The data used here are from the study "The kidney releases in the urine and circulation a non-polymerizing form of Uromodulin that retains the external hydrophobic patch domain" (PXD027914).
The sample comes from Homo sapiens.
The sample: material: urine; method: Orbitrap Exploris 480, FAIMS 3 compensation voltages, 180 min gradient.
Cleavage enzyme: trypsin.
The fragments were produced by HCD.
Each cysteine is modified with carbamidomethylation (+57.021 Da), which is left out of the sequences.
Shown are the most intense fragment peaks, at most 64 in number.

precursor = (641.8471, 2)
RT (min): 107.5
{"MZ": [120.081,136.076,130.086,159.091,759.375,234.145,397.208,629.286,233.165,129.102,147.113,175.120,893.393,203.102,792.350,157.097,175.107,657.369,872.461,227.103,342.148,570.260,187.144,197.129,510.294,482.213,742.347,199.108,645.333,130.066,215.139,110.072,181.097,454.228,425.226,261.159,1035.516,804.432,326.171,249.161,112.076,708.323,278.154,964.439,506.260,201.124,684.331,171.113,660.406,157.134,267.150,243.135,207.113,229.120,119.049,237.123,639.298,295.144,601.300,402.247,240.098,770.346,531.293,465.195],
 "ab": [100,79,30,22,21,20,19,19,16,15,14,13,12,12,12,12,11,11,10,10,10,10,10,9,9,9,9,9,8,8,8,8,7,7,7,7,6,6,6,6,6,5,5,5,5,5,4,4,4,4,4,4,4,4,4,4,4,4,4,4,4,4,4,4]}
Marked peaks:
immonium F: 120.081
y1-H2O: 129.102
y1-NH3: 130.086
y1: 147.113
a2: 233.165
b2: 261.159
y2: 278.154
y3: 425.226
Candidates, best first: {"FLQQLEVFMK": "40%"}